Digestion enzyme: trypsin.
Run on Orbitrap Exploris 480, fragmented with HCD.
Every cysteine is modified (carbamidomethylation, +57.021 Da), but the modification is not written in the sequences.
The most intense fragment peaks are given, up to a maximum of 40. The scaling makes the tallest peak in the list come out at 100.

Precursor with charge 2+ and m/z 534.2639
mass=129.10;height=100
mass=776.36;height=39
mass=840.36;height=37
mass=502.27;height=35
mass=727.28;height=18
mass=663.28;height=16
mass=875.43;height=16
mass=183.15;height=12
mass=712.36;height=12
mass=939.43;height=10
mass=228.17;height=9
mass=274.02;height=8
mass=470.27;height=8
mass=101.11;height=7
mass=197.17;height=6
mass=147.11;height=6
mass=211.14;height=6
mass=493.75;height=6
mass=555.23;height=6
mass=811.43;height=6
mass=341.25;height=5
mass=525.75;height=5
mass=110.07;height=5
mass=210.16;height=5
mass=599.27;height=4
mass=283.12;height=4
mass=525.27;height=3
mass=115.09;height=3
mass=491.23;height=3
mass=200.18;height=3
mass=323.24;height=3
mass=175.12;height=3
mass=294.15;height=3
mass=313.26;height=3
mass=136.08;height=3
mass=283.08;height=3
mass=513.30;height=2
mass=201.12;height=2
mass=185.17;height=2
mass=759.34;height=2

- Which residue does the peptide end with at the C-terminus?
  K, that is, lysine.

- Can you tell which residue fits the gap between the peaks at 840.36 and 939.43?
  Between the peaks lies a gap of 99.07, matching valine (V), for which the residue mass is 99.07.

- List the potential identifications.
  KVIGDNM[Oxidation]M[Oxidation]K
Match confidence: almost certain, 99%

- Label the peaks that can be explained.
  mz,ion
101.11,a1
129.10,y1-H2O
147.11,y1
200.18,a2
210.16,b2-H2O
211.14,b2-NH3
228.17,b2
294.15,y2
313.26,a3
323.24,b3-H2O
341.25,b3
491.23,y4-CH4SO
502.27,parent-CH4SO++
513.30,b5
525.75,parent-NH3++
555.23,y4
663.28,y6-CH4SO
727.28,y6
776.36,y7-CH4SO
840.36,y7
875.43,y8-CH4SO
939.43,y8

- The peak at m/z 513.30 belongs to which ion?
  That's b5 at m/z 513.30, in other words the first 5 residues (KVIGD), charge 1+.